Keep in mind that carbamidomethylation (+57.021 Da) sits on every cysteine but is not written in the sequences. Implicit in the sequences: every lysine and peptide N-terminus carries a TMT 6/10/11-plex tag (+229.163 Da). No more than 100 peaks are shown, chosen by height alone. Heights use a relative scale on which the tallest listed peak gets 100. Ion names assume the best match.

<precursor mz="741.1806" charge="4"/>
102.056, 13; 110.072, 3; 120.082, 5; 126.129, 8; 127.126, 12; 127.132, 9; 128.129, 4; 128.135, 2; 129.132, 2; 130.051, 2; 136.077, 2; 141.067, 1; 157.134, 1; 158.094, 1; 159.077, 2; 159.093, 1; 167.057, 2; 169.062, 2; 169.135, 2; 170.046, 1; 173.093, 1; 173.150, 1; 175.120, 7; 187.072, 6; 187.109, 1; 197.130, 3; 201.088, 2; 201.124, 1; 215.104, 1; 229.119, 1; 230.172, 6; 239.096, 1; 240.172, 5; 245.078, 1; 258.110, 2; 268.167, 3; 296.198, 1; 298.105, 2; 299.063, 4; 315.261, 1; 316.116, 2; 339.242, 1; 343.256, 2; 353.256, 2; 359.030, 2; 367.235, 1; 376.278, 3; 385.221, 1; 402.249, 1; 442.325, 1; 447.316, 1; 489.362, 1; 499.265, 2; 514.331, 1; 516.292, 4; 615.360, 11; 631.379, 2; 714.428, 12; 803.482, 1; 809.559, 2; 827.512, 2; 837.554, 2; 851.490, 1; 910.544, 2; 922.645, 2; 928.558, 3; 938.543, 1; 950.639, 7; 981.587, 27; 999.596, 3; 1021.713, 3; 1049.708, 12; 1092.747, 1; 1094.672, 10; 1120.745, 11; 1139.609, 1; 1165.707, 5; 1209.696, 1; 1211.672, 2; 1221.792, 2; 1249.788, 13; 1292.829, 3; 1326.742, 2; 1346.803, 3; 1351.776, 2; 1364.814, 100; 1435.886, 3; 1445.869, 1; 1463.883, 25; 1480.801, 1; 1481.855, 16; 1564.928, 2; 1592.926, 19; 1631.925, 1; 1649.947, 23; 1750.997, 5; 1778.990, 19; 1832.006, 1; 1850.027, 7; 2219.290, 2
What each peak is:
* 1364.814 = b11
* 981.587 = y9-18
* 1463.883 = b12
* 1649.947 = b14
* 1778.990 = b15
* 1592.926 = b13
* 102.056 = imm(E)
* 1249.788 = b10
* 127.126 = reporter
* 1049.708 = b8
* 714.428 = y6
* 615.360 = y5
* 1120.745 = b9
* 1094.672 = y10-18
* 127.132 = reporter
* 126.129 = reporter
* 1850.027 = b16
* 175.120 = y1
* 950.639 = b7
* 230.172 = tag ion
* 187.072 = int(EG)
* 1165.707 = y11-18
* 1750.997 = a15
* 516.292 = y4
* 128.129 = reporter
* 999.596 = y9
* 1346.803 = b11-18
* 1435.886 = a12
* 1021.713 = a8
* 928.558 = y8
* 827.512 = y7
* 837.554 = b6
* 128.135 = reporter
* 316.116 = int(AED)
* 129.132 = reporter
* 201.088 = int(AE)
* 1221.792 = a10
* 1351.776 = y13-18
* 298.105 = int(AED-18)
* 922.645 = a7
* 1564.928 = a13
* 910.544 = y8-18
* 169.062 = int(EG-18)
* 159.077 = int(EG-28)
* 258.110 = int(GEA)
* 809.559 = a6
* 499.265 = y4-17
* 187.109 = int(DV-28)
* 158.094 = y1-17
* 1092.747 = a9
* 1631.925 = b14-18
* 229.119 = int(VE)
* 385.221 = y3-17
* 245.078 = int(ED)
* 402.249 = y3
* 1445.869 = b12-18
* 1832.006 = b16-18
* 215.104 = int(DV)
* 514.331 = b3
* 173.093 = int(AT)
* 201.124 = int(VE-28)
Candidate: AGRPLLIVAEDVEGEALATLVVNNIR (confidence 0.99)
Elemental formula: C128[13C]4H226N35[15N]O40 | Calculated mass: 2960.6862 Da | Precursor mass error: +2.4 ppm | Share of listed intensity explained: 83% | Protein's organism: Cupriavidus necator | Observed mass: 2960.693 Da | Order not shown by the fragments: A1-R3, P4-L6, N24-I25

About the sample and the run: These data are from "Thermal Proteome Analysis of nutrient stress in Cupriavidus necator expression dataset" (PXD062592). The sample was prepared from Cupriavidus necator H16. Conditions of this sample: strain: H16; material: cells. The proteins were cleaved with trypsin. Recorded on Q Exactive. The software merged each recognised isotope cluster into one peak at charge 1.